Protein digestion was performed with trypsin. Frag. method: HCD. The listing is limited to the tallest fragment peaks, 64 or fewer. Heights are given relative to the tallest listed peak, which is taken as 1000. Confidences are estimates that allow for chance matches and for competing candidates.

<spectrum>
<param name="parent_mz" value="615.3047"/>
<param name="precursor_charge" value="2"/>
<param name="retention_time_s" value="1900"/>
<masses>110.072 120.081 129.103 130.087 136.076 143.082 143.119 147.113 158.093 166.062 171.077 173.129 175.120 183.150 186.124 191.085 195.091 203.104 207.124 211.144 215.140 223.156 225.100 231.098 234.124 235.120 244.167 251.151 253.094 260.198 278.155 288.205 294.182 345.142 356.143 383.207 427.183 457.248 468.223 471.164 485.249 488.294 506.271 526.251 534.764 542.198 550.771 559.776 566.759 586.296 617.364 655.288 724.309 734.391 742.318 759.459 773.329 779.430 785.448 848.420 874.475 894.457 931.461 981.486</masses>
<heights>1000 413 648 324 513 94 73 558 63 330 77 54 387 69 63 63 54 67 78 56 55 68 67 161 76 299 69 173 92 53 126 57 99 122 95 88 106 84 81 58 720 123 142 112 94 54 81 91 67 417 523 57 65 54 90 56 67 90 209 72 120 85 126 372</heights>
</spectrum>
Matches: {"SMHDALSPLMK": 0.99}
Modified residues: none | Formula: C52H88N14O16S2 | Calculated mass: 1228.5944 Da | Precursor mass error: +0.4 ppm | Intensity explained: 33% | Bonds covered: 8 of 10 | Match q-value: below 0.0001 | Observed mass: 1228.595 Da | Order taken from the database: S1-M2, P8-L9
Peak labels: 147.113 is y_1, 278.155 is y_2, 488.294 is y_4, 759.459 is y_7, 874.475 is y_8, 506.271 is y_9++, 356.143 is b_3, 471.164 is b_4, 542.198 is b_5, 655.288 is b_6, 742.318 is b_7, 129.103 is y_1-H2O, 130.087 is y_1-NH3, 724.309 is b_7-H2O, 191.085 is a_2, 110.072 is imm(H)